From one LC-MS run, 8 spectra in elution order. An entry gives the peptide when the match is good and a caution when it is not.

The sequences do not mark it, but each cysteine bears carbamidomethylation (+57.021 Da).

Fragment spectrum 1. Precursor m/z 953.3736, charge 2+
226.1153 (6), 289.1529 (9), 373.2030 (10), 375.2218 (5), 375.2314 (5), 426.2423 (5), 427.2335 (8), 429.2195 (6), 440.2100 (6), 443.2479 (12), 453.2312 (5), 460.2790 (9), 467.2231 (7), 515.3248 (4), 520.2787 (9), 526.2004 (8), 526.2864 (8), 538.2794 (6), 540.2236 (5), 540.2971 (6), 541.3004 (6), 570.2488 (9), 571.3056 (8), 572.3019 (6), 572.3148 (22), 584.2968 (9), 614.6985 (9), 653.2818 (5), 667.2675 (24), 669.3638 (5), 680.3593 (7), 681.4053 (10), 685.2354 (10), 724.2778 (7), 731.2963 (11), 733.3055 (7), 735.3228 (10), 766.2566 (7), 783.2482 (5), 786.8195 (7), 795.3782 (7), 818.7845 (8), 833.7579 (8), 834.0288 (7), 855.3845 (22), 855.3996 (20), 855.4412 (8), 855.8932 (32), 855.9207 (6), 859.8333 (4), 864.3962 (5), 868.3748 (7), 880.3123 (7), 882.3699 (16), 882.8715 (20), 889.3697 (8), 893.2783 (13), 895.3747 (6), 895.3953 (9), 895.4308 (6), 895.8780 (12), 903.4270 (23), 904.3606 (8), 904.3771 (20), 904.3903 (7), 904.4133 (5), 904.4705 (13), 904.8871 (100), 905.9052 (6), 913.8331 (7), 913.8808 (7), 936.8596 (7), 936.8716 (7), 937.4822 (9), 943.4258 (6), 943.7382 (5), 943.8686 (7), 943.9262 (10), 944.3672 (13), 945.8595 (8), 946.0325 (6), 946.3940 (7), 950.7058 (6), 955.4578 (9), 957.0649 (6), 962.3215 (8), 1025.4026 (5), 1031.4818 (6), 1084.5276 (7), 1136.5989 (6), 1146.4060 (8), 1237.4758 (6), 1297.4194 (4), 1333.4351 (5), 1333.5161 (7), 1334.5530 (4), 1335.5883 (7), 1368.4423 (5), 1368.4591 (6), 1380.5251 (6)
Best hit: TRTS[+79.9663]S[+79.9663]EASMDAAYLDK
Reliability: 35%
Runners-up: T[+79.9663]RTSS[+79.9663]EASMDAAYLDK (prob. 25%); TRT[+79.9663]SS[+79.9663]EASMDAAYLDK (prob. 10%); T[+79.9663]RTS[+79.9663]SEASMDAAYLDK (prob. 5%); other (prob. 25%)
Ions assigned, taking the likeliest candidate:
y3	375.2218
y4-H2O	520.2787
b4	526.2004
y4	538.2794
y6	680.3593
b13^2	766.2566
y7	795.3782
b15^2	880.3123
b7	893.2783
precursor-H3PO4^2	904.3771
precursor-H2O^2	944.3672
b11	1297.4194
b12	1368.4591
y12	1380.5251

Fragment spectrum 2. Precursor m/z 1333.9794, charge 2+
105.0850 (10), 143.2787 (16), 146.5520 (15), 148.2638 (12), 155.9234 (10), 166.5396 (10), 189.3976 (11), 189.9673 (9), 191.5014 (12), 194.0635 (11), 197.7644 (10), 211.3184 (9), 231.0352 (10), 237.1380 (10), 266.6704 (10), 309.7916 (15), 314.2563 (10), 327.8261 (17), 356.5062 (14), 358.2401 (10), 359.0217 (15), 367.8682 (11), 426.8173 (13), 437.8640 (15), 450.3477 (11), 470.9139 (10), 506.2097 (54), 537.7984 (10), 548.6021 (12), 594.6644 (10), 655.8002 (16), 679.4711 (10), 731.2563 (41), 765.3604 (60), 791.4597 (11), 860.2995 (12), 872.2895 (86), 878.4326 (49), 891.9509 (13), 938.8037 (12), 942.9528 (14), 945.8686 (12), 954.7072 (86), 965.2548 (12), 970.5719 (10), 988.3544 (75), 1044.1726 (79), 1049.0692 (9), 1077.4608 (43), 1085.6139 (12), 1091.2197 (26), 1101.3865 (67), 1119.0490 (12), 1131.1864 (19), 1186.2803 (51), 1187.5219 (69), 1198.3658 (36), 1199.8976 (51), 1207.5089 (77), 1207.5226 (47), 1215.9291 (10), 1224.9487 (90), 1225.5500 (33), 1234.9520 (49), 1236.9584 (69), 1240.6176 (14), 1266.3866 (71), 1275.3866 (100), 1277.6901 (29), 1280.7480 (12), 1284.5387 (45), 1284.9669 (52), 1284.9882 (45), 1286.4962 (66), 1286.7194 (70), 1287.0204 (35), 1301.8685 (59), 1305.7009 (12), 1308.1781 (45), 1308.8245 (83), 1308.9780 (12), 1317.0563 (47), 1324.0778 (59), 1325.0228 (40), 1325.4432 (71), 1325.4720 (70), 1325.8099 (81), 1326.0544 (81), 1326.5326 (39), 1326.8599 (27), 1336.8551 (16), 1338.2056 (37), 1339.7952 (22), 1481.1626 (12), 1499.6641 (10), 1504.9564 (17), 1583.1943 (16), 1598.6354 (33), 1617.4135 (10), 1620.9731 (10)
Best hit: [-17.0265]-QQHVISTEEGDMMET[+79.9663]NST[+79.9663]DDEK
Reliability: 20%
Runners-up: [-17.0265]-QQHVISTEEGDMMETNS[+79.9663]T[+79.9663]DDEK (prob. 20%); [-17.0265]-QQHVISTEEGDMMET[+79.9663]NS[+79.9663]TDDEK (prob. 15%); other (prob. 45%)
Ions assigned, taking the likeliest candidate:
y4	506.2097
y9	1198.3658
b11	1207.5226
precursor-H3PO4^2	1284.9882
precursor-NH3^2	1325.4720
b14	1598.6354

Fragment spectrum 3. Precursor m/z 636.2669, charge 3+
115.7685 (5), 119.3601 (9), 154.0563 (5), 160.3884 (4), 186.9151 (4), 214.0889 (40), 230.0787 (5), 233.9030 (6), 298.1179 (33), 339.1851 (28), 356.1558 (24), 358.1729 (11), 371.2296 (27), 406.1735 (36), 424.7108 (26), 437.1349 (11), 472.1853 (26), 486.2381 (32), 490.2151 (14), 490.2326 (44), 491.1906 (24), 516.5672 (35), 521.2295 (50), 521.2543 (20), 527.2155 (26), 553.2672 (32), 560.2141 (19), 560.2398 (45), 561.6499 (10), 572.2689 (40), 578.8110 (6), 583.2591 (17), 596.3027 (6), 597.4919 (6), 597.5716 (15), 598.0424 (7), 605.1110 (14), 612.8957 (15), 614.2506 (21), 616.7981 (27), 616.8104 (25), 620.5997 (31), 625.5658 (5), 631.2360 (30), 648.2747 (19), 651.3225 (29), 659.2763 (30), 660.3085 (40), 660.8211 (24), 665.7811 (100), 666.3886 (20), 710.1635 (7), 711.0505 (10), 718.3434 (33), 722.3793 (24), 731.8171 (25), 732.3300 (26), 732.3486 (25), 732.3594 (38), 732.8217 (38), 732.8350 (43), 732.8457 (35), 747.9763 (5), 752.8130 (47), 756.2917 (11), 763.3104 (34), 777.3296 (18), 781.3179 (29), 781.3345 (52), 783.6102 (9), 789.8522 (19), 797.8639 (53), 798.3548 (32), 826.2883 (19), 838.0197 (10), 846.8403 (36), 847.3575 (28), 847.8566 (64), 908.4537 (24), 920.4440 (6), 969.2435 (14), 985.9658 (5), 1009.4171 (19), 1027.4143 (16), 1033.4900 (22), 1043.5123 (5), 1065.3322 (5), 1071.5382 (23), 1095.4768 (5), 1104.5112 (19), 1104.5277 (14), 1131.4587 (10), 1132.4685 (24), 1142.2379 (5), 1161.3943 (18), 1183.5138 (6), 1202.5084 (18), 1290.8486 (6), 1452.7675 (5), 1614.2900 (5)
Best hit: DVMGSSAGAGS[+79.9663]GEFHVYR
Reliability: 90%
Ions assigned:
b5-H2O	472.1853
y12-H3PO4^2	616.7981
b7	648.2747
y13-H3PO4^2	660.3085
y12^2	665.7811
y15-H3PO4^2	732.3300
y14^2	752.8130
y15^2	781.3179
y16-H3PO4^2	797.8639
y16^2	846.8403
y9-H3PO4	1033.4900
y10-H3PO4	1104.5277
y9	1131.4587
y10	1202.5084

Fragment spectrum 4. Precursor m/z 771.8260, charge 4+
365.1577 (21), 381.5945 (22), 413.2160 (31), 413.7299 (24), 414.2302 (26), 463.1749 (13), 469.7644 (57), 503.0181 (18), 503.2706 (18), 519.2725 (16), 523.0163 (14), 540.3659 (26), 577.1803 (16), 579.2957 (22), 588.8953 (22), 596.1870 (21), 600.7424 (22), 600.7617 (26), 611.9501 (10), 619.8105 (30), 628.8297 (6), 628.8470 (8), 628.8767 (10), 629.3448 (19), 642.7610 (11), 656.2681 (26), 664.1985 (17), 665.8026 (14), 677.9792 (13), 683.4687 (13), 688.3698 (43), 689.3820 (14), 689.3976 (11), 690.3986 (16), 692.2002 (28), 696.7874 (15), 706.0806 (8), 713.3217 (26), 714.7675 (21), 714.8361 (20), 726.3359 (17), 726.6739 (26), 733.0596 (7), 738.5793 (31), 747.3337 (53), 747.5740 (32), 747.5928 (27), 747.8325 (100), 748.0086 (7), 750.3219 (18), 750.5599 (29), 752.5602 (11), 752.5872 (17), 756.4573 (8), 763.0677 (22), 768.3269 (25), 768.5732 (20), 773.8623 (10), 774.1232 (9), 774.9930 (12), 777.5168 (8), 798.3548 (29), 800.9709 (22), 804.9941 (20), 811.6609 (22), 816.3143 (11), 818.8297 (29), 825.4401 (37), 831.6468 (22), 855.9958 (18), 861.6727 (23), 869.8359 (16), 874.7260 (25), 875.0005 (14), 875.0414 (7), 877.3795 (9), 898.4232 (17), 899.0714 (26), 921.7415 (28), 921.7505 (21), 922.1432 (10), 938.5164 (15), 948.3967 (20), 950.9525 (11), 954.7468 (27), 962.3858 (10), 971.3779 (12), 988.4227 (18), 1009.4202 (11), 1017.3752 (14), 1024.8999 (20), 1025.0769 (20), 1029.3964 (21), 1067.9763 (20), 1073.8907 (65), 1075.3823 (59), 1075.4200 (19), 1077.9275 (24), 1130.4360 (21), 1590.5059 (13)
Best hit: S[+79.9663]HSANDSEEFFREDDGGADLHNATNLR
Reliability: 70%
Runners-up: SHS[+79.9663]ANDSEEFFREDDGGADLHNATNLR (prob. 20%)
Ions assigned, taking the likeliest candidate:
b4-H3PO4	365.1577
y7^2	413.2160
y8^2	469.7644
b5	577.1803
y12^2	619.8105
y6	688.3698
b6	692.2002
y19^3	726.3359
y19^3 isotope	726.6739
precursor-H3PO4^4	747.3337
y21^3	798.3548
y7	825.4401
y23^3	874.7260
y8	938.5164
y17^2	950.9525
b19-H3PO4^2	1024.8999
b19^2	1073.8907
b20^2	1130.4360

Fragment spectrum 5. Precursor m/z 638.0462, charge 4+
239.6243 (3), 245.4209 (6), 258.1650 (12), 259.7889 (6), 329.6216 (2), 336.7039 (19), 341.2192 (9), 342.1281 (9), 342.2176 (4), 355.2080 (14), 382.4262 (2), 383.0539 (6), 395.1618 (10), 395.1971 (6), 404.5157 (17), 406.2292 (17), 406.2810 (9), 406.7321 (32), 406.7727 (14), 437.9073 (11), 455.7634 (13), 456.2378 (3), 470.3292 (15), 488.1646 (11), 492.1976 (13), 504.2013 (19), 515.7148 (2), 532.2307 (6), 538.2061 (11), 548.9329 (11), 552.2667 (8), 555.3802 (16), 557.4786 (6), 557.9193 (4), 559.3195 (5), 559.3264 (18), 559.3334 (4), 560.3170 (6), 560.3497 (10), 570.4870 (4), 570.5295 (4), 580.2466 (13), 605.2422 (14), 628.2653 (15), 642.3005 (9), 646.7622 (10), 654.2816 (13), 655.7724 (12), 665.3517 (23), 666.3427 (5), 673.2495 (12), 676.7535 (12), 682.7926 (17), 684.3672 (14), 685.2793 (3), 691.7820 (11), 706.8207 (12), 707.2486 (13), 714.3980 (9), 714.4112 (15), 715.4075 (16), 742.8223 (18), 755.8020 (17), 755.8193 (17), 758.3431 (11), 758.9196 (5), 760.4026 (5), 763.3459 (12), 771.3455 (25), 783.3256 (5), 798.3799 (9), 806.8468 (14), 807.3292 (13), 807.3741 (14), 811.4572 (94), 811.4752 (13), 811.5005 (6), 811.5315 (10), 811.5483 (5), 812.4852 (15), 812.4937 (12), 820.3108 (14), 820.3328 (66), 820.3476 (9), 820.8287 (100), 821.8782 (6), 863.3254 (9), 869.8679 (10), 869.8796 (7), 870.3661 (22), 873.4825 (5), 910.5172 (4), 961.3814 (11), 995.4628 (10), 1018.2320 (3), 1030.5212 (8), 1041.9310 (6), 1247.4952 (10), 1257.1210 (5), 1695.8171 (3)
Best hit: KVS[+79.9663]GDSSHTETTAEEVPEDPLLK
Reliability: 25%
Runners-up: KVSGDSSHT[+79.9663]ETTAEEVPEDPLLK (prob. 20%); KVSGDSS[+79.9663]HTETTAEEVPEDPLLK (prob. 20%); KVSGDS[+79.9663]SHTETTAEEVPEDPLLK (prob. 15%); other (prob. 20%)
Ions assigned, taking the likeliest candidate:
PED internal	342.1281
b3	395.1618
y7^2	406.2292
y8^2	455.7634
y4	470.3292
b14^3	504.2013
PEDPL internal	552.2667
b16^3	580.2466
b11^2	605.2422
b13-H3PO4^2	642.3005
b12-H2O^2	646.7622
b12^2	655.7724
PEDPLL internal	665.3517
b14-H3PO4^2	706.8207
y6	714.3980
b14^2	755.8020
b15-H3PO4^2	771.3455
y7	811.4572
b15^2	820.3328
b15^2 isotope	820.8287
b16^2	869.8679
y8	910.5172
b9-H2O	961.3814

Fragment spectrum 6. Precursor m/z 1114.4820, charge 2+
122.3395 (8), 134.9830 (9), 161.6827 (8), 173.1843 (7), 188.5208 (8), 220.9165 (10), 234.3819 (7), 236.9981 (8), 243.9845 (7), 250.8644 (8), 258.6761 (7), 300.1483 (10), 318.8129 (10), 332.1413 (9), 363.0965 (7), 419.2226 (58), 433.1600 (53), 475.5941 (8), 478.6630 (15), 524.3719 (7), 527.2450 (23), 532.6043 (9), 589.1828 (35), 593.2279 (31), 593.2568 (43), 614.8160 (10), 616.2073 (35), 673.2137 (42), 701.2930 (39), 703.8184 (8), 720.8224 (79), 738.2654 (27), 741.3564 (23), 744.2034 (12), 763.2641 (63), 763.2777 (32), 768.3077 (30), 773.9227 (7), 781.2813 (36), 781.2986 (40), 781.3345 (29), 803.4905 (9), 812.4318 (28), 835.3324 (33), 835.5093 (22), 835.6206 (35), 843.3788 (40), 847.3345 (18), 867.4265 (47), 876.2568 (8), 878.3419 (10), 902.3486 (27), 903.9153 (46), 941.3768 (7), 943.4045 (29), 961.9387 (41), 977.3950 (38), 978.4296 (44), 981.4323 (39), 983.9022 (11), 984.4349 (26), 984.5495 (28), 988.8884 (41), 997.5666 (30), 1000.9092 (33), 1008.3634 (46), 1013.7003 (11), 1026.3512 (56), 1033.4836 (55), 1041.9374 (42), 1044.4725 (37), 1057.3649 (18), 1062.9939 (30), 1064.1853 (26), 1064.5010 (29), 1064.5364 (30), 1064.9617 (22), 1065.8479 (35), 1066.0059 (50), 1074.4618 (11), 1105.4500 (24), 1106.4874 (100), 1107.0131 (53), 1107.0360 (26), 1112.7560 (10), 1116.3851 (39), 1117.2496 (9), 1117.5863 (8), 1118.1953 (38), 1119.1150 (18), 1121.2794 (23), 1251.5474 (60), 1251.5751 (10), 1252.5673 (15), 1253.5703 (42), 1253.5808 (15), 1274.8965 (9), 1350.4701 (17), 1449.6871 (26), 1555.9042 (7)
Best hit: AAECSDFPVPSAEGT[+79.9663]PIQGSK
Reliability: 80%
Runners-up: AAECSDFPVPS[+79.9663]AEGTPIQGSK (prob. 5%); other (prob. 15%)
Ions assigned, taking the likeliest candidate:
y4	419.2226
b6-H2O	616.2073
b7-H2O	763.2777
b7	781.2813
b8	878.3419
b9	977.3950
y9-H2O	978.4296
b10	1074.4618
y12	1251.5751

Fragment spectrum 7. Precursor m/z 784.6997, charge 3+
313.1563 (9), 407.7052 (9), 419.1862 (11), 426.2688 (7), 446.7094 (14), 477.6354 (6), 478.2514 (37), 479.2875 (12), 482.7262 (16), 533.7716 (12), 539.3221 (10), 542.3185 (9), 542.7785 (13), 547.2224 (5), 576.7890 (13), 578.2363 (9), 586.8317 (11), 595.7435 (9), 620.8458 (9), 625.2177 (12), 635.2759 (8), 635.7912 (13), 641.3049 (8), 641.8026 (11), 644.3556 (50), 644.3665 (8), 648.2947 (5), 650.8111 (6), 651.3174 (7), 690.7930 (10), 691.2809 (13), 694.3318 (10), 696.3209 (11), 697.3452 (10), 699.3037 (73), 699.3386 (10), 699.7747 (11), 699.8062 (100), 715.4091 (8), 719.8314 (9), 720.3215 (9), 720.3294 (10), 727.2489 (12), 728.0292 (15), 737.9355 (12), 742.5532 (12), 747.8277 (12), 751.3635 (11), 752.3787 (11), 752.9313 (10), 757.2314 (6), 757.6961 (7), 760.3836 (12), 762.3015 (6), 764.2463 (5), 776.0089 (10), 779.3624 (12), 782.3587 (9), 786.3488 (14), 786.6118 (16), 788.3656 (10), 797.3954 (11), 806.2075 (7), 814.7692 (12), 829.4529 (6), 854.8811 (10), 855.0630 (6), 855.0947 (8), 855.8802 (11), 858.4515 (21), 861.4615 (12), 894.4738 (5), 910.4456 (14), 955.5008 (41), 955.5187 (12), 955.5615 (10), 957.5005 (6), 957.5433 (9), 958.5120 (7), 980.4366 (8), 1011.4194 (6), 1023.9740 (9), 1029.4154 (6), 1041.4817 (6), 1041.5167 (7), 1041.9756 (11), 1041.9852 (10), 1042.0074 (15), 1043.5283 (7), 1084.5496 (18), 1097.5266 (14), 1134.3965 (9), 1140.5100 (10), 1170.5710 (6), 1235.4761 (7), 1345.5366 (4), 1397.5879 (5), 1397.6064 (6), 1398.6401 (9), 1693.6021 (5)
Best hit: TGLSIRSS[+79.9663]QEEEPVDPQLMR
Reliability: 70%
Runners-up: TGLS[+79.9663]IRSSQEEEPVDPQLMR (prob. 10%); TGLSIRS[+79.9663]SQEEEPVDPQLMR (prob. 5%); other (prob. 15%)
Ions assigned, taking the likeliest candidate:
y8^2	478.2514
y9-H2O^2	533.7716
y9^2	542.7785
y5	644.3556
b12-NH3^2	690.7930
b12^2	699.3037
b12^2 isotope	699.8062
b7	715.4091
b13^2	747.8277
b14-H2O^2	788.3656
b15^2	854.8811
y7	858.4515
y8	955.5008
b18^2	1023.9740
b10-H3PO4	1041.5167
y9	1084.5496
y18^2	1097.5266
b11-H3PO4	1170.5710
b12	1397.5879

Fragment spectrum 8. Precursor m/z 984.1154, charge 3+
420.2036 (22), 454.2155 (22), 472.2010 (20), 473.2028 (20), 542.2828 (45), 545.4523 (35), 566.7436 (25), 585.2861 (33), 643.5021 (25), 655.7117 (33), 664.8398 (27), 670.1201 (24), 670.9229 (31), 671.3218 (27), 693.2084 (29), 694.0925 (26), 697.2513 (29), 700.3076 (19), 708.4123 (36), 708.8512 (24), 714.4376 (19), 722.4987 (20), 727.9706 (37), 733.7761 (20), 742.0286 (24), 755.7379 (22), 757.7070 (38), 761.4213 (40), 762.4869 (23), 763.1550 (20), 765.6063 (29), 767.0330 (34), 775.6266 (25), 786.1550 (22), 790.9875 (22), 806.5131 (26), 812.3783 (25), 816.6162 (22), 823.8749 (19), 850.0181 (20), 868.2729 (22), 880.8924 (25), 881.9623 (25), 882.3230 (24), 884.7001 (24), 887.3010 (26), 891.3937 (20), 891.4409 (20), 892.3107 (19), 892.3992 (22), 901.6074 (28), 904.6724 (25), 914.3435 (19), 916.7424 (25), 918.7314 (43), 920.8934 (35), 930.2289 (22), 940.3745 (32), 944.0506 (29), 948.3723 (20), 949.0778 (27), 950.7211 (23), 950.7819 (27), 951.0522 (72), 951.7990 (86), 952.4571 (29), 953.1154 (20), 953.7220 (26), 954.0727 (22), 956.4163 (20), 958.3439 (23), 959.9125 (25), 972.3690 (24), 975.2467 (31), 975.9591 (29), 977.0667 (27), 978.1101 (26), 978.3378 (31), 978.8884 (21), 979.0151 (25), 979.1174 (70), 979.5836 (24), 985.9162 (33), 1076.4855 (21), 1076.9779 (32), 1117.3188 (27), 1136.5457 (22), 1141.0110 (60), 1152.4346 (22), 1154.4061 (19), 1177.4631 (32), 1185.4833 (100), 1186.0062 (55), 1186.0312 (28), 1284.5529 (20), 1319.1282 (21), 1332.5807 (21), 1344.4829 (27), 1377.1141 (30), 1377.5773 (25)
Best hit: VVDVEEQQLEESGPHDLT[+79.9663]ETSYLPR
Reliability: 25%
Runners-up: VVDVEEQQLEESGPHDLTET[+79.9663]SYLPR (prob. 10%); VVDVEEQQLEESGPHDLTETS[+79.9663]YLPR (prob. 10%); VVDVEEQQLEESGPHDLTETSY[+79.9663]LPR (prob. 10%); other (prob. 45%)
Ions assigned, taking the likeliest candidate:
b5	542.2828
b6	671.3218
y15^2	891.3937
precursor-H2O^3	978.1101
y18^2	1076.4855
y18^2 isotope	1076.9779

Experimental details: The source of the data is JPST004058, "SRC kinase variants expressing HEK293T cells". Sample organism: Homo sapiens. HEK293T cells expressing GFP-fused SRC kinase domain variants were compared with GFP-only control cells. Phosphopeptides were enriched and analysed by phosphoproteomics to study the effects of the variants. Recorded for this sample: strain: HEK293T; material: cell lysate; extract: TiO2 phosphopeptide enrichment; genotype: GFP only (control). The proteins had been digested by trypsin.